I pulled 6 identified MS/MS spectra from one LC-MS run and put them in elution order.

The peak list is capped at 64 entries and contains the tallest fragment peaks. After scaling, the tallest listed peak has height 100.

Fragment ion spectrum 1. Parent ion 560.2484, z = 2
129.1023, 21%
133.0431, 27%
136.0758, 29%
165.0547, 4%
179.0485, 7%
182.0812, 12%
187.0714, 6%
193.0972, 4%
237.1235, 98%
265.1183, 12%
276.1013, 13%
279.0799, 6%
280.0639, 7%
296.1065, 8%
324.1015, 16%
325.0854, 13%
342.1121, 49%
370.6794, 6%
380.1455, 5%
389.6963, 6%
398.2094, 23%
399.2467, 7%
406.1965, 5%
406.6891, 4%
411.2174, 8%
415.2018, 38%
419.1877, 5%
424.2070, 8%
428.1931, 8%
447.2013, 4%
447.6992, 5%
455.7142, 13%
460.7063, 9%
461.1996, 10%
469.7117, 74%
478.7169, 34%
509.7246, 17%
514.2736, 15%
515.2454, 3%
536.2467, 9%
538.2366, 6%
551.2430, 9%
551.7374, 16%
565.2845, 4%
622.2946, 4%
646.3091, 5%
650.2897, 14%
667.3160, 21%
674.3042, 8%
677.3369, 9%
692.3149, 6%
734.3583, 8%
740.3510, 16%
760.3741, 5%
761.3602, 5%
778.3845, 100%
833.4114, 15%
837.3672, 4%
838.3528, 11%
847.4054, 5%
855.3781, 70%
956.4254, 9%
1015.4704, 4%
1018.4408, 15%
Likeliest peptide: TYDRNKC[+57.0215]Y
Est. probability: 0.99
Calculated mass: 1118.4815 Da; Error: +0.7 ppm; Intensity explained: 67%
Matched peaks:
133.04	imm. C(cam)
136.08	imm. Y
182.08	y1
237.12	a2
265.12	b2
324.10	y2-H2O
342.11	y2
370.68	y5^2
380.15	b3
389.70	b6^2
399.25	internal RNK
419.19	y6-H2O^2
428.19	y6^2
460.71	b7-H2O^2
461.20	b7-NH3^2
469.71	b7^2
509.72	y7^2
514.27	internal DRNK
536.25	b4
551.24	p-H2O^2
551.74	p-NH3^2
622.29	a5
650.29	b5
740.35	y5
760.37	b6-H2O
761.36	b6-NH3
778.38	b6
837.37	y6-H2O
838.35	y6-NH3
855.38	y6
1018.44	y7

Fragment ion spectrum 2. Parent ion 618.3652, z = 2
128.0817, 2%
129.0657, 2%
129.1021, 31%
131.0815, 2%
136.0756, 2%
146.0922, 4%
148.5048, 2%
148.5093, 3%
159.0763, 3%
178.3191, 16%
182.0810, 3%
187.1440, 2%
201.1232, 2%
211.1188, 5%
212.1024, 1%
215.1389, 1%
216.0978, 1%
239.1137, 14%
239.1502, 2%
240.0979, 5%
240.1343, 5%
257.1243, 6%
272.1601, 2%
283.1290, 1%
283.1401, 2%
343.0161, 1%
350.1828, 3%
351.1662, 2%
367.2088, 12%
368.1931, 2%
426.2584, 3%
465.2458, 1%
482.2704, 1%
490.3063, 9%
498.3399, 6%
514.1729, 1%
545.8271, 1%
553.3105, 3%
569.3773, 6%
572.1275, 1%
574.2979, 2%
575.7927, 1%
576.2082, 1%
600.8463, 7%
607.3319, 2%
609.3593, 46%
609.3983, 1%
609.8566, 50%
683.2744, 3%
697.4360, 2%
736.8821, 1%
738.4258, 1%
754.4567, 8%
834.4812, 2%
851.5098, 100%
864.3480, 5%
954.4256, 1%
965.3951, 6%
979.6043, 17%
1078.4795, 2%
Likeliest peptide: QQKPGQAPRLL
Est. probability: 0.99
Calculated mass: 1234.7146 Da; Error: +1.0 ppm; Intensity explained: 69%
Matched peaks:
239.11	b2-H2O
240.10	b2-NH3
257.12	b2
283.14	internal PGQ
367.21	b3-H2O
368.19	b3-NH3
426.26	y8^2
465.25	b4-NH3
482.27	b4
490.31	y9^2
498.34	y4
545.83	y10-NH3^2
569.38	y5
607.33	internal PGQAPR
609.36	p-H2O^2
609.86	p-NH3^2
697.44	y6
754.46	y7
834.48	y8-NH3
851.51	y8
979.60	y9
Probably mixed in: SALTSDNHGATY [z=2] - b2 159.08, y1 182.08, b3 272.16, y2 283.13, y8 864.35, b10 954.43, y9 965.40, y10 1078.48

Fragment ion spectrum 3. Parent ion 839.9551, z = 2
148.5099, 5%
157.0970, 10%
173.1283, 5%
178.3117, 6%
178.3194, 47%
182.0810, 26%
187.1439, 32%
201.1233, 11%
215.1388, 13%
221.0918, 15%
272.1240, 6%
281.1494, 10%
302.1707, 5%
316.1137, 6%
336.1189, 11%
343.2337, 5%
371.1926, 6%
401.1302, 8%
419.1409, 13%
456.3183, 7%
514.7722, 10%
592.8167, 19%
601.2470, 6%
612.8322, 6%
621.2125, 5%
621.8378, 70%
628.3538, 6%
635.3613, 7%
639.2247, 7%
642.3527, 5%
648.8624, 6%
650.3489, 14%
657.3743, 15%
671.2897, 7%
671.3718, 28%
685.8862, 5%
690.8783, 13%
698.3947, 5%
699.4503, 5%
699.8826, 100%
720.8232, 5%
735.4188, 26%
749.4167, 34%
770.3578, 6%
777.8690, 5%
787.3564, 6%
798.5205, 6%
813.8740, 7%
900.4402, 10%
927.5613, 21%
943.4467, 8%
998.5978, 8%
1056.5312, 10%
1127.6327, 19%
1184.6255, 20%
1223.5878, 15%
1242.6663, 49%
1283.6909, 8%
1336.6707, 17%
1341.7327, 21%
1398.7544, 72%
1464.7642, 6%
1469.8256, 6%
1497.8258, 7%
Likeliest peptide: TLKISRVEAEDVGVY
Est. probability: 0.99
Calculated mass: 1677.8938 Da; Error: +1.1 ppm; Intensity explained: 66%
Matched peaks:
157.10	internal VG
173.13	internal IS-CO
182.08	y1
187.14	a2
201.12	internal IS
215.14	b2
272.12	internal DVG
281.15	y2
316.11	internal AED
343.23	b3
371.19	internal DVGV
456.32	b4
612.83	b11-H2O^2
621.84	b11^2
671.37	b12^2
690.88	b13-H2O^2
699.45	b6
699.88	b13^2
749.42	b14^2
798.52	b7
927.56	b8
998.60	b9
1127.63	b10
1223.59	y11
1242.67	b11
1336.67	y12
1341.73	b12
1398.75	b13
1464.76	y13
1469.83	a14
1497.83	b14

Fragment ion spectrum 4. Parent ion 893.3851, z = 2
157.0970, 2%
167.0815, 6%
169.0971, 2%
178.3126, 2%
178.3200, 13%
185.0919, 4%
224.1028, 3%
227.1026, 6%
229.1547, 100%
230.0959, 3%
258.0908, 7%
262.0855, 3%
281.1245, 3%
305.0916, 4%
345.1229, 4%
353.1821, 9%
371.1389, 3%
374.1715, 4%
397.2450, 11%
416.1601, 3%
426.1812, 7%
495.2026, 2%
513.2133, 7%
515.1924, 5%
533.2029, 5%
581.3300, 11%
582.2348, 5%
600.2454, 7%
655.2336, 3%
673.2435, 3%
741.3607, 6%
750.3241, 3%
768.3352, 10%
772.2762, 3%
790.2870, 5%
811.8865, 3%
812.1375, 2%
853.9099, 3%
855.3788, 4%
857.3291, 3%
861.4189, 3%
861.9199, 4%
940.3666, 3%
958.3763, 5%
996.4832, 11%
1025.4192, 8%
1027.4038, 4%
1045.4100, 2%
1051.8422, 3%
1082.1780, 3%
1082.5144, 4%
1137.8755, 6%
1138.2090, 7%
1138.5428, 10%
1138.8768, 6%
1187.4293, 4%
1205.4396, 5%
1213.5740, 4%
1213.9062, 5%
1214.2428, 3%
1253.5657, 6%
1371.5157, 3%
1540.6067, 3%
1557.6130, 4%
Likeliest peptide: EVC[+57.0215]GSPC[+57.0215]PASC[+57.0215]PSPAPL
Est. probability: 0.90
Calculated mass: 1784.7532 Da; Error: +1.4 ppm; Intensity explained: 65%
Matched peaks:
157.10	internal SP-CO
167.08	internal SP-H2O
169.10	internal PA
185.09	internal SP
229.15	y2
230.10	internal PC[+57.0215]-CO
258.09	internal PC[+57.0215]
305.09	internal C[+57.0215]GS
345.12	internal SPC[+57.0215]
353.18	internal PSPA
371.14	b3-H2O
397.25	y4
416.16	internal C[+57.0215]PAS
426.18	internal PC[+57.0215]PA
513.21	internal PC[+57.0215]PAS
515.19	b5-H2O
533.20	b5
581.33	y6
600.25	internal PASC[+57.0215]PS
673.24	internal PC[+57.0215]PASC[+57.0215]
741.36	y7
772.28	b7-H2O
790.29	b7
940.37	b9-H2O
958.38	b9
996.48	y10
1027.40	b10-H2O
1045.41	b10
1187.43	b11-H2O
1205.44	b11
1253.57	y12
1371.52	b13-H2O
1557.61	b15

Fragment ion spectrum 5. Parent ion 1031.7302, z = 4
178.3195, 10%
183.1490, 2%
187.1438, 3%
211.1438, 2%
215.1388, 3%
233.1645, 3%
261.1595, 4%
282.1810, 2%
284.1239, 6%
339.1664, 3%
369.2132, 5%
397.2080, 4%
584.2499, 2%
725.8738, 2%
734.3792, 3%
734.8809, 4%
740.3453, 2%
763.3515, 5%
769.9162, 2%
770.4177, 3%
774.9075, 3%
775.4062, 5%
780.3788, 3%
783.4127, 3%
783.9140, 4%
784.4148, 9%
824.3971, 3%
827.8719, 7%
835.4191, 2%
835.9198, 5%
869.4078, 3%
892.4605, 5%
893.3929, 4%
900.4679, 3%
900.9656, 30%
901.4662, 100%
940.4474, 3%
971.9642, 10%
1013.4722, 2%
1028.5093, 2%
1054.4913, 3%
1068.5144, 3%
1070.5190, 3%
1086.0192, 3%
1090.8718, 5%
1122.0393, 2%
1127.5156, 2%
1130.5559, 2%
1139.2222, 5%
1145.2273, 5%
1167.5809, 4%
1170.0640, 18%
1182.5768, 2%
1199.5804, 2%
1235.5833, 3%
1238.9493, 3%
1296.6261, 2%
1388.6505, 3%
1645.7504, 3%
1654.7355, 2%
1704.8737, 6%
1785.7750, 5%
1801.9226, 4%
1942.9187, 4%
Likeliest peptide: LEKSHC[+57.0215]IAEVENDEMPADLPSLAADFVESKDVC[+57.0215]KNY
Est. probability: 0.90
Calculated mass: 4122.8860 Da; Error: +1.4 ppm; Intensity explained: 27%
Matched peaks:
215.14	a2
284.12	internal PAD
369.21	internal PSLA
397.21	internal PADL
584.25	y4
763.35	b13^2
780.38	y21^3
827.87	b14^2
893.39	b15^2
971.96	y17^2
1013.47	y8
1028.51	y18^2
1068.51	b9
1086.02	y19^2
1167.58	b10
1170.06	y21^2
1235.58	y22^2
1296.63	b11
1388.65	y11
1645.75	y14
1654.74	b14
1785.78	b15
1942.92	y17

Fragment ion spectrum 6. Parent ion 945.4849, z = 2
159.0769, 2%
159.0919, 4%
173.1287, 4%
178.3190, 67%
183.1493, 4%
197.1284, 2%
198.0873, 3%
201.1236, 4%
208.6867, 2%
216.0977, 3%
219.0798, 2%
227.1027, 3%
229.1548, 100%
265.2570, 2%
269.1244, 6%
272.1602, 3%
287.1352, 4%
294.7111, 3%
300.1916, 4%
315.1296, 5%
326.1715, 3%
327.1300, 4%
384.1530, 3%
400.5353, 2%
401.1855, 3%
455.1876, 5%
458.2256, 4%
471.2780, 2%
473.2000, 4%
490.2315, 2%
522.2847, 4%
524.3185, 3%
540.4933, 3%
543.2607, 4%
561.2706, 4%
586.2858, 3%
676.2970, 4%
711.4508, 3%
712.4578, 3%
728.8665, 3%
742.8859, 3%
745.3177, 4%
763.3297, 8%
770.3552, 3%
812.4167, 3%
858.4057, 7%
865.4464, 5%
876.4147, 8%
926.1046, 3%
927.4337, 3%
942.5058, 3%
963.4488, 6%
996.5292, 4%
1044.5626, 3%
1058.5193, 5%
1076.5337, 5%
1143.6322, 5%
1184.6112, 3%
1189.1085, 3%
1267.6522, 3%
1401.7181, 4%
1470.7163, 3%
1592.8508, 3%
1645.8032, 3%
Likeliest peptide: SLAM[+15.9949]AASDISLLDAQSAPL
Est. probability: 0.98
Calculated mass: 1888.9452 Da; Error: +5.3 ppm; Intensity explained: 51%
Matched peaks:
159.08	internal AS
173.13	a2
198.09	internal QS-H2O
201.12	b2
216.10	internal QS
219.08	internal AM[+15.9949]
229.15	y2
269.12	internal AQS-H2O
272.16	b3
287.14	internal AQS
300.19	y3
315.13	internal DAQ
401.19	b4-H2O
490.23	b5
543.26	b6-H2O
561.27	b6
745.32	b8-H2O
763.33	b8
812.42	b9-CH4SO
858.41	b9-H2O
876.41	b9
963.45	b10
996.53	y10-H2O
1058.52	b11-H2O
1076.53	b11

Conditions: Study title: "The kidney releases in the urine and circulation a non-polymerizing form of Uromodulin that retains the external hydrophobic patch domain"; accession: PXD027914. The sample analysed here came from Homo sapiens. Sample conditions: method: Orbitrap Fusion Lumos, chymotrypsin digest, EThcD. The enzyme used for digestion was chymotrypsin. How were the ions fragmented? By HCD.